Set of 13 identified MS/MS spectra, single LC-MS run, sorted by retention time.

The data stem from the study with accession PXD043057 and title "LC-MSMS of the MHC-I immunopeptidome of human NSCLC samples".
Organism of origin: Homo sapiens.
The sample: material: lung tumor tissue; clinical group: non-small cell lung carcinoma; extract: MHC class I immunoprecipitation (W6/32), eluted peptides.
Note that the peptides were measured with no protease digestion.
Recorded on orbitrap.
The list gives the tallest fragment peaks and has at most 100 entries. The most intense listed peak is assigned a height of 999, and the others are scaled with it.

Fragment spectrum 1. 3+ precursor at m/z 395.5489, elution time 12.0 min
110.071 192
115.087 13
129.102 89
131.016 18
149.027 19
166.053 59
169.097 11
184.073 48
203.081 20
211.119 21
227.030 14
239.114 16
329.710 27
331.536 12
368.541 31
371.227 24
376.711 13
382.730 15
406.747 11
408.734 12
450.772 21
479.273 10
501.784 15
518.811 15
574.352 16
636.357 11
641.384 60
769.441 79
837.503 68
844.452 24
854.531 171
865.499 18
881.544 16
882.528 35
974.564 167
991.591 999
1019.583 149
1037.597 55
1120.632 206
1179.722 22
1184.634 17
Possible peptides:
#1 ARKERQLHM[Oxidation] (confidence 99%)
Mods: oxidation on M9
Fragment matches: 110.07 Imm-H, 166.05 y1, 211.12 b2-NH3, 239.11 y2-CH4SO, 376.71 b6-NH3++, 501.78 b8-NH3++, 636.36 y5-CH4SO, 641.38 b5, 769.44 b6, 854.53 a7, 865.50 b7-NH3, 882.53 b7, 991.59 a8, 1019.58 b8, 1184.63 parent

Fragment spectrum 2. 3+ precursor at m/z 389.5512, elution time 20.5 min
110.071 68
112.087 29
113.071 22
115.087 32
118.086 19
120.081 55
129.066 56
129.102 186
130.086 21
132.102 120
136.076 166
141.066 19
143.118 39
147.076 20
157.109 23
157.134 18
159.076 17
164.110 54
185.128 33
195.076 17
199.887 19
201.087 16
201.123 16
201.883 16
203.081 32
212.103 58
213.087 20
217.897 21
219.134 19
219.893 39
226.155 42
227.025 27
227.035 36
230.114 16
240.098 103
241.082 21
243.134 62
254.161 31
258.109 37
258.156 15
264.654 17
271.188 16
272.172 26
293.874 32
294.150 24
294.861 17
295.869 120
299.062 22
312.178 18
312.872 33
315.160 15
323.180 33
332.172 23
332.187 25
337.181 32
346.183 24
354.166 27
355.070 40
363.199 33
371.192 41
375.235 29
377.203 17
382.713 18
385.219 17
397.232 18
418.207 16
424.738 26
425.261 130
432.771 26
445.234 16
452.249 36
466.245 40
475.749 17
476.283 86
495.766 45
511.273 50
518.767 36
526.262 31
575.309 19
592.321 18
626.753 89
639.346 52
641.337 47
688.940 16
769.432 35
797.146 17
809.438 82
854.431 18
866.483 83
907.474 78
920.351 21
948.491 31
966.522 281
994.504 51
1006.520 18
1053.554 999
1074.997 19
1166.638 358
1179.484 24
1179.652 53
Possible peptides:
#1 RRTNYTRSL (confidence 90%)
Mods: none
Protein match: Serine/threonine-protein kinase mTOR (MTOR, P42345)
Position in protein: 2316-2324
Species: Homo sapiens
Fragment matches: 112.09 Imm-R-NH3, 132.10 y1, 136.08 Imm-Y, 157.11 b2++, 201.12 y2-H2O, 219.13 y2, 264.65 b4++, 337.18 b5-H2O++, 346.18 b5++, 375.24 y3, 397.23 b3-NH3, 466.25 b7-NH3++, 476.28 y4, 511.27 b4-NH3, 639.35 y5, 854.43 y7, 1166.64 parent

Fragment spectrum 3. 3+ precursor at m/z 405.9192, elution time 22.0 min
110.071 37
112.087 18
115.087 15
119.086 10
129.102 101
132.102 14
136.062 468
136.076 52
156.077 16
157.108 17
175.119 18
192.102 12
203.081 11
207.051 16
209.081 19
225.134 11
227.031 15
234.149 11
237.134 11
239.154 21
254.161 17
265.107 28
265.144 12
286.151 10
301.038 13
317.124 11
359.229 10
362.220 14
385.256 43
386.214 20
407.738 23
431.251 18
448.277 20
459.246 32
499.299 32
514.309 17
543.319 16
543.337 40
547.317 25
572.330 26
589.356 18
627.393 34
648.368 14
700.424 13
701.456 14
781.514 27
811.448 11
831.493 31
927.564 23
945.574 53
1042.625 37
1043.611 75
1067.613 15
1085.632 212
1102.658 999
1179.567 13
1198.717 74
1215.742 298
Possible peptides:
#1 RRYIKNPRI (confidence 90%)
Mods: none
Protein match: T-complex protein 1 subunit gamma (CCT3, P49368)
Position in protein: 230-238
Species: Homo sapiens
Fragment matches: 112.09 Imm-R-NH3, 132.10 y1, 136.08 Imm-Y, 157.11 b2++, 359.23 b5++, 385.26 y3, 407.74 b6-NH3++, 448.28 a3, 459.25 b3-NH3, 499.30 y4, 572.33 b4-NH3, 589.36 b4, 627.39 y5, 700.42 b5-NH3, 831.49 b6, 1042.63 y8-NH3, 1067.61 b8-NH3, 1215.74 parent

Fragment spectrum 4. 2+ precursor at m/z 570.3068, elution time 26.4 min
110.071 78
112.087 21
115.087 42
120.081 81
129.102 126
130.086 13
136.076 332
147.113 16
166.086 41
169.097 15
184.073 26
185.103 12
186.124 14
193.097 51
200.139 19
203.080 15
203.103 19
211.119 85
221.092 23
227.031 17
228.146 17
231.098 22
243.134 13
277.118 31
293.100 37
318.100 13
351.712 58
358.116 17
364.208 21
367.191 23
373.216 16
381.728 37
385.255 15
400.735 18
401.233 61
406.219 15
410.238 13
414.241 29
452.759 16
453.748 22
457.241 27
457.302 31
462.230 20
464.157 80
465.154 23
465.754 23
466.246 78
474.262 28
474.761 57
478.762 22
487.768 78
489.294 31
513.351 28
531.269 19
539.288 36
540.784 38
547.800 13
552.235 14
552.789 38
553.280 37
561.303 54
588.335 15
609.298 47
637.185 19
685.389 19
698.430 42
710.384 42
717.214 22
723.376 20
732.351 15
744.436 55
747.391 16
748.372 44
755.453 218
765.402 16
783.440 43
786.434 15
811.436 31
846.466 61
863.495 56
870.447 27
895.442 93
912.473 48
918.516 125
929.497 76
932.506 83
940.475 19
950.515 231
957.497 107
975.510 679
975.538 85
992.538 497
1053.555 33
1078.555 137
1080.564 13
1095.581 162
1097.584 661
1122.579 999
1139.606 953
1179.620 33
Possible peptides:
#1 ARFRGRTEF (confidence 90%)
Mods: none
Protein match: Sialoadhesin (SIGLEC1, Q9BZZ2)
Position in protein: 81-89
Species: Homo sapiens
Fragment matches: 112.09 Imm-R-NH3, 120.08 Imm-F, 166.09 y1, 211.12 b2-NH3, 228.15 b2, 277.12 y2-H2O, 364.21 b6-NH3++, 414.24 b7-H2O++, 478.76 b8-H2O++, 487.77 b8++, 561.30 parent-H2O++, 588.34 b5, 609.30 y5, 744.44 b6, 747.39 y6-H2O, 748.37 y6-NH3, 765.40 y6, 895.44 y7-NH3, 912.47 y7, 957.50 b8-NH3, 1139.61 parent

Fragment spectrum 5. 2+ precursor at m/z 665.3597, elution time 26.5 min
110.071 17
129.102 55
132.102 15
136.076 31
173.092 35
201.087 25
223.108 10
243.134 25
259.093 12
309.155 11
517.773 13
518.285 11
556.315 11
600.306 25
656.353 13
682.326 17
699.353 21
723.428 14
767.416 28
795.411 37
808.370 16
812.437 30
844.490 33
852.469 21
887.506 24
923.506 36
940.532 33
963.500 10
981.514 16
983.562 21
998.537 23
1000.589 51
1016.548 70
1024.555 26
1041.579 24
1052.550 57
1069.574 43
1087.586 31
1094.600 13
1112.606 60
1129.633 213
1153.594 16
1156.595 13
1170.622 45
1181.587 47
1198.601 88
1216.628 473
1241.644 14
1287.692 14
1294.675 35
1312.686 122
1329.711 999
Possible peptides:
#1 AEERGRLKEEL (confidence 99%)
Mods: none
Protein match: Eukaryotic translation initiation factor 4 gamma 1 (EIF4G1, Q04637)
Position in protein: 874-884
Species: Homo sapiens
Fragment matches: 132.10 y1, 173.09 a2, 201.09 b2, 243.13 y2-H2O, 518.29 y4, 556.32 y9-H2O++, 656.35 parent-H2O++, 682.33 b6-NH3, 699.35 b6, 795.41 b7-NH3, 812.44 b7, 844.49 y7, 923.51 b8-NH3, 940.53 b8, 983.56 y8-NH3, 1000.59 y8, 1041.58 a9, 1052.55 b9-NH3, 1069.57 b9, 1112.61 y9-NH3, 1129.63 y9, 1181.59 b10-NH3, 1241.64 y10-NH3, 1329.71 parent

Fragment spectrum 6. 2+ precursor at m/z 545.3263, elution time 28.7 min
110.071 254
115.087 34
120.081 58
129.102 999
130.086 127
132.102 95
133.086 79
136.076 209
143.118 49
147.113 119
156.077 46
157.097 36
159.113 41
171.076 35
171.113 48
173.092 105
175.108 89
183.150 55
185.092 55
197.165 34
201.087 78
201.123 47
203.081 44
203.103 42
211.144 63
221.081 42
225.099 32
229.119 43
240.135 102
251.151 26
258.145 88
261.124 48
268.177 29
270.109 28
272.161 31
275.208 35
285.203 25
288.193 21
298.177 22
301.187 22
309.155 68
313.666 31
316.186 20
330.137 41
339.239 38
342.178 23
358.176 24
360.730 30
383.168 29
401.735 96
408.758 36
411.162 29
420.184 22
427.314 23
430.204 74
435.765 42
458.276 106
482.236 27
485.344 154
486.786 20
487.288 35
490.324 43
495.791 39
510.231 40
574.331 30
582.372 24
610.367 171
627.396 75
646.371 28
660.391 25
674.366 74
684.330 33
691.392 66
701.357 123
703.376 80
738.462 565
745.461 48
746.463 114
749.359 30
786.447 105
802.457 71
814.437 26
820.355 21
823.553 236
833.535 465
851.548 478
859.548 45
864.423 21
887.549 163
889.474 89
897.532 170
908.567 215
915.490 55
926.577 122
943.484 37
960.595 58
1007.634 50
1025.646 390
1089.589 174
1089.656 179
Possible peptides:
#1 KRM[Oxidation]LEKLGV (confidence 90%)
Mods: oxidation on M3
Protein match: Allograft inflammatory factor 1 (AIF1, P55008)
Position in protein: 71-79
Species: Homo sapiens
Fragment matches: 157.10 y2-H2O, 175.11 y2, 268.18 b2-NH3, 285.20 b2, 288.19 y3, 401.74 b6++, 458.28 b7++, 486.79 b8++, 610.37 b5-CH4SO, 646.37 a5, 674.37 b5, 738.46 b6-CH4SO, 802.46 b6, 851.55 b7-CH4SO, 897.53 b7-H2O, 908.57 b8-CH4SO

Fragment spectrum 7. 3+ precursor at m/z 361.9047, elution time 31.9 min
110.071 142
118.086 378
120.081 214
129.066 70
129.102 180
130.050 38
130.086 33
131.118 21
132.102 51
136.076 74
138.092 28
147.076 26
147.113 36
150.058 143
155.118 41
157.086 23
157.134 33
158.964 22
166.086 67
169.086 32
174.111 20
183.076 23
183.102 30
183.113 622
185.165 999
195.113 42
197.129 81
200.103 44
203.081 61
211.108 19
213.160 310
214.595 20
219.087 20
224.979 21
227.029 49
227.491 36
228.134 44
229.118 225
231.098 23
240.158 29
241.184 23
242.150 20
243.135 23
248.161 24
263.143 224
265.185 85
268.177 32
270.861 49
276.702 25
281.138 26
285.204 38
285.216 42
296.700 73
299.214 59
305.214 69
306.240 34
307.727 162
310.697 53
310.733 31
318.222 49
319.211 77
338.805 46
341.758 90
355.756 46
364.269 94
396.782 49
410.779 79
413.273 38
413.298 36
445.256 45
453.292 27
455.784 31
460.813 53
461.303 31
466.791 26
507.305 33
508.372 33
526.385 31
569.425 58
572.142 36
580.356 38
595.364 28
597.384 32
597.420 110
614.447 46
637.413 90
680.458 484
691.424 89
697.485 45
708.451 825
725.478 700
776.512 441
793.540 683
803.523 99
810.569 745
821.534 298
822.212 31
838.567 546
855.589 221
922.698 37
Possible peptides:
#1 KRKLAQLQV (confidence 99%)
Mods: none
Protein match: NF-kappa-B essential modulator (IKBKG, Q9Y6K9)
Position in protein: 224-232
Species: Homo sapiens
Fragment matches: 118.09 y1, 228.13 y2-H2O, 229.12 y2-NH3, 268.18 b2-NH3, 285.20 b2, 299.21 b5++, 410.78 b7-H2O++, 413.30 b3, 508.37 b4-H2O, 526.39 b4, 569.43 a5, 597.42 b5, 697.49 a6, 708.45 b6-NH3, 725.48 b6, 810.57 a7, 821.53 b7-NH3, 838.57 b7

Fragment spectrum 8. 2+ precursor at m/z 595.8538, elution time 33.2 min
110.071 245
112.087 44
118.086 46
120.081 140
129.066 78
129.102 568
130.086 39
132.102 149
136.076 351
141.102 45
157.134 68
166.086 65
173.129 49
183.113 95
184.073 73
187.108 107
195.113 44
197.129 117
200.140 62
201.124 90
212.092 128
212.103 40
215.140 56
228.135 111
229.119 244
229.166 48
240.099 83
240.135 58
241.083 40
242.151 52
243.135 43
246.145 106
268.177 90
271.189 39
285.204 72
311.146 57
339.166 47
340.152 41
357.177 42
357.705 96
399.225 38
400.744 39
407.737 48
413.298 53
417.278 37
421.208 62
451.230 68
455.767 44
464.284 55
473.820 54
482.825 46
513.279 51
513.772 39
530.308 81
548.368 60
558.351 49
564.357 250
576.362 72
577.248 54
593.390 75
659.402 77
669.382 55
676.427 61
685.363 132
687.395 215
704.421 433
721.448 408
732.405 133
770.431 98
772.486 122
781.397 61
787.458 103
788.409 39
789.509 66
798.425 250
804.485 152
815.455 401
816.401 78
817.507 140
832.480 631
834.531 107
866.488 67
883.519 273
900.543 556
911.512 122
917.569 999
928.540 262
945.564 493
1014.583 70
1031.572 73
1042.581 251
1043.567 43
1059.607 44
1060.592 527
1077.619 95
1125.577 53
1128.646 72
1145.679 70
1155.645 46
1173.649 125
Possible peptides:
#1 KRKYQQLNL (confidence 99%)
Mods: none
Protein match: Integrin alpha-E (ITGAE, P38570)
Position in protein: 1153-1161
Species: Homo sapiens
Fragment matches: 112.09 Imm-R-NH3, 132.10 y1, 136.08 Imm-Y, 228.14 y2-H2O, 229.12 y2-NH3, 246.15 y2, 268.18 b2-NH3, 285.20 b2, 407.74 b6-H2O++, 413.30 b3, 464.28 b7-H2O++, 530.31 b8++, 548.37 a4, 558.35 b4-H2O, 576.36 b4, 676.43 a5, 687.40 b5-NH3, 704.42 b5, 804.49 a6, 815.46 b6-NH3, 832.48 b6, 917.57 a7, 928.54 b7-NH3, 945.56 b7, 1042.58 b8-NH3, 1059.61 b8

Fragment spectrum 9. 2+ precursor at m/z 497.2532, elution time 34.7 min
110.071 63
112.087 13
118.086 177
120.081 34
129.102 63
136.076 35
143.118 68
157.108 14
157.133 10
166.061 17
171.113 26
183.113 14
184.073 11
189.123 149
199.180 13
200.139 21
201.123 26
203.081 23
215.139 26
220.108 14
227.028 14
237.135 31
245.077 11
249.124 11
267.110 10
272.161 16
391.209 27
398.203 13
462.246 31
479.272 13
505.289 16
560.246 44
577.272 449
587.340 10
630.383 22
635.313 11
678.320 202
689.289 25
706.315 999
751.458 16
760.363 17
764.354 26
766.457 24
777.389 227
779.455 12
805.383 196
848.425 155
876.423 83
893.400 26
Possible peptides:
#1 RAYADEVAV (confidence 99%)
Mods: none
Protein match: Plexin-D1 (PLXND1, Q9Y4D7)
Position in protein: 1144-1152
Species: Homo sapiens
Fragment matches: 112.09 Imm-R-NH3, 118.09 y1, 136.08 Imm-Y, 171.11 y2-H2O, 189.12 y2, 245.08 internal DE, 391.21 b3, 462.25 b4, 560.25 b5-NH3, 577.27 b5, 678.32 a6, 689.29 b6-NH3, 706.32 b6, 777.39 a7, 805.38 b7, 848.43 a8, 876.42 b8

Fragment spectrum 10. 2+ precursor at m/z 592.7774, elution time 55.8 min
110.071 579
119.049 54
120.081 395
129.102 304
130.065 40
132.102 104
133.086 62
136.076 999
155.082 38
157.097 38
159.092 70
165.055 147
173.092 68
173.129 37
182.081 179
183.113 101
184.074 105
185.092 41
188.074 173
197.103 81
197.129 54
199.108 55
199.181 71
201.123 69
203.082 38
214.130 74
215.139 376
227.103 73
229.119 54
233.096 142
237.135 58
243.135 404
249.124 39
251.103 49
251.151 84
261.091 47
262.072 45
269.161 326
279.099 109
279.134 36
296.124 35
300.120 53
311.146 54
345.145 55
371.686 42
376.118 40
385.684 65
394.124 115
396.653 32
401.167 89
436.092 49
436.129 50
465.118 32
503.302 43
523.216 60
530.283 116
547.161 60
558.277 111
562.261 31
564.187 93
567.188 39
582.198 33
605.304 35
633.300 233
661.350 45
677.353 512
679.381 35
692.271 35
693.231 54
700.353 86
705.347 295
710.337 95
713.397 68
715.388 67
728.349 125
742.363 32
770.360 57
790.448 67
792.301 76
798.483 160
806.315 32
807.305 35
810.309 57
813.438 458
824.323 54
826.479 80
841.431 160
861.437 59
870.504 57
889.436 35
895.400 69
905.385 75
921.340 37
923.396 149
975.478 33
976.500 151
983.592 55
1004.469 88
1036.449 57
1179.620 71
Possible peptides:
#1 GRTGWFPSNY (confidence 99%)
Mods: none
Fragment matches: 120.08 Imm-F, 136.08 Imm-Y, 159.09 Imm-W, 182.08 y1, 197.10 b2-NH3, 214.13 b2, 279.10 y2-NH3, 296.12 y2, 530.28 a5, 558.28 b5, 677.35 a6, 705.35 b6, 861.44 a8, 889.44 b8

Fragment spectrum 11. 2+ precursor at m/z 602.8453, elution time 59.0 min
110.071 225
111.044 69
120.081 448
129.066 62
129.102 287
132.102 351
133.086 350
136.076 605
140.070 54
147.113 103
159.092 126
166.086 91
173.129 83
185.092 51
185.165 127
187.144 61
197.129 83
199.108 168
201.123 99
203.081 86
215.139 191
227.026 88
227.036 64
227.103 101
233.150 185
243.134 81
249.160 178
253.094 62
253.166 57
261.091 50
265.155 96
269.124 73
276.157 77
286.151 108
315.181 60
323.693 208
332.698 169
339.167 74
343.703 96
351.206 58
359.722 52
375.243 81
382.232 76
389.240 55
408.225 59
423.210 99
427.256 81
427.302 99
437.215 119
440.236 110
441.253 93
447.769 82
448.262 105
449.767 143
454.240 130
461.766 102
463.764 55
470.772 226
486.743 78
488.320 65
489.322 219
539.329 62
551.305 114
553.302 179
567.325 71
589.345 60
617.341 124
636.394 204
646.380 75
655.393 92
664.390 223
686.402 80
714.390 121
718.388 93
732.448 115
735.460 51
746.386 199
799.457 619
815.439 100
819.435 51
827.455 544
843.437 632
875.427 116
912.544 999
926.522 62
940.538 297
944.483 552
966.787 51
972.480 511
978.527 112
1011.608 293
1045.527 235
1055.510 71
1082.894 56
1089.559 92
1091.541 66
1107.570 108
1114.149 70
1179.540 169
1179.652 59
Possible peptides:
#1 ERHKLYLVF (confidence 98%)
Mods: none
Protein match: Nuclear pore complex protein Nup107 (NUP107, P57740)
Position in protein: 884-892
Species: Homo sapiens
Fragment matches: 110.07 Imm-H, 120.08 Imm-F, 136.08 Imm-Y, 166.09 y1, 265.16 y2, 269.12 b2-NH3, 276.16 b4++, 286.15 b2, 323.69 b5-H2O++, 332.70 b5++, 423.21 b3, 461.77 b7-H2O++, 470.77 b7++, 551.31 b4, 636.39 a5, 646.38 b5-H2O, 664.39 b5, 799.46 a6, 827.46 b6, 912.54 a7, 940.54 b7
Likely co-fragmented peptide: PEARIFEETL (2+, m/z 602.81): 132.10 y1, 227.10 b2, 233.15 y2, 454.24 b4, 567.33 b5, 714.39 b6, 843.44 b7, 972.48 b8, 978.53 y8, 1107.57 y9

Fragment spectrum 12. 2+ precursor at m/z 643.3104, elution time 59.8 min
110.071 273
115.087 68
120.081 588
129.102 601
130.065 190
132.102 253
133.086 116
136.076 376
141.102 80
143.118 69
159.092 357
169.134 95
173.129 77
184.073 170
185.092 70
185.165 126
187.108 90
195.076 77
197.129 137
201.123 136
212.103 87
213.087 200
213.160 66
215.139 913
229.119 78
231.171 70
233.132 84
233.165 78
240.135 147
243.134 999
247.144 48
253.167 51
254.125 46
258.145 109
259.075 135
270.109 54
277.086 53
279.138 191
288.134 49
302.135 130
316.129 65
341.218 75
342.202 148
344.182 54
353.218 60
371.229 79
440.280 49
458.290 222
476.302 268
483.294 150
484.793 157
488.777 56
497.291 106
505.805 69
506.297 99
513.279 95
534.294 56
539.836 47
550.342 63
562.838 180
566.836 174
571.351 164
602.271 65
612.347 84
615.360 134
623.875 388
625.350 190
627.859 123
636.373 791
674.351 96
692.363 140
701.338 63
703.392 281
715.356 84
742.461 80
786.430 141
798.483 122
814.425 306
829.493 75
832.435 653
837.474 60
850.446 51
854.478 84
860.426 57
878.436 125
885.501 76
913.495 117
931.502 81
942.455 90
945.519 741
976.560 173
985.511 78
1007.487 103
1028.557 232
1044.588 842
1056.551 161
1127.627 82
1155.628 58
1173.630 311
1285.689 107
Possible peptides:
#1 KELYGTWEM[Oxidation]L (confidence 90%)
Mods: oxidation on M9
Protein match: Protein Niban 2 (NIBAN2, Q96TA1)
Position in protein: 220-229
Species: Homo sapiens
Fragment matches: 132.10 y1, 136.08 Imm-Y, 159.09 Imm-W, 215.14 y2-CH4SO, 240.14 b2-H2O, 258.15 b2, 279.14 y2, 344.18 y3-CH4SO, 353.22 b3-H2O, 371.23 b3, 506.30 a4, 534.29 b4, 674.35 b6-H2O, 692.36 b6, 850.45 a7, 860.43 b7-H2O, 878.44 b7, 1007.49 b8
Likely co-fragmented peptide: IEVIENRMAVL (2+, m/z 643.86): 231.17 y2, 243.13 b2, 342.20 b3, 703.39 y6, 832.44 y7, 854.48 b7, 945.52 y8, 985.51 b8, 1044.59 y9, 1056.55 b9, 1155.63 b10, 1173.63 y10

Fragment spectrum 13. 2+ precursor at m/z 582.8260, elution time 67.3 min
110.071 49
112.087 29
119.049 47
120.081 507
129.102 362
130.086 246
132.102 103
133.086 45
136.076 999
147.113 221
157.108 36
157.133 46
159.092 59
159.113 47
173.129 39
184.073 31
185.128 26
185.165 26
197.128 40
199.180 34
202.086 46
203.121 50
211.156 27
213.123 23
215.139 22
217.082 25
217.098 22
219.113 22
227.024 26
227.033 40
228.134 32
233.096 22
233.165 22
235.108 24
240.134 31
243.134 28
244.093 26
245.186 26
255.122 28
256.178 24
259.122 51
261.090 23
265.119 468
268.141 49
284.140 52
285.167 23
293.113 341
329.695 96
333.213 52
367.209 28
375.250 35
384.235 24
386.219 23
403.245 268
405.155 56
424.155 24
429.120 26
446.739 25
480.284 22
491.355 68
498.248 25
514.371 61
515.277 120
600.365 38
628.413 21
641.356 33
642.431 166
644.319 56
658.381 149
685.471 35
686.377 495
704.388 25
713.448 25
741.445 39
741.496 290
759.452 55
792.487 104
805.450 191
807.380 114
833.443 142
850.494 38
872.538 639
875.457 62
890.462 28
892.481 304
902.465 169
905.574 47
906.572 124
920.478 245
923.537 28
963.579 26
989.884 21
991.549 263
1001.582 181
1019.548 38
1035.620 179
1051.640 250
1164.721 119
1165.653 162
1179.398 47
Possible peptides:
#1 YEMVQRILL (confidence 99%)
Mods: none
Protein match: Ral GTPase-activating protein subunit alpha-2 (RALGAPA2, Q2PPJ7)
Position in protein: 388-396
Species: Homo sapiens
Fragment matches: 112.09 Imm-R-NH3, 132.10 y1, 136.08 Imm-Y, 245.19 y2, 265.12 a2, 293.11 b2, 384.24 internal VQR, 424.16 b3, 514.37 y4, 515.28 internal MVQR, 642.43 y5, 741.50 y6, 807.38 b6, 872.54 y7, 1001.58 y8
Likely co-fragmented peptide: RVFPWFSVK (2+, m/z 583.33): 147.11 y1, 256.18 b2, 333.21 y3, 403.25 b3, 480.28 y4, 686.38 b5, 833.44 b6, 920.48 b7, 1019.55 b8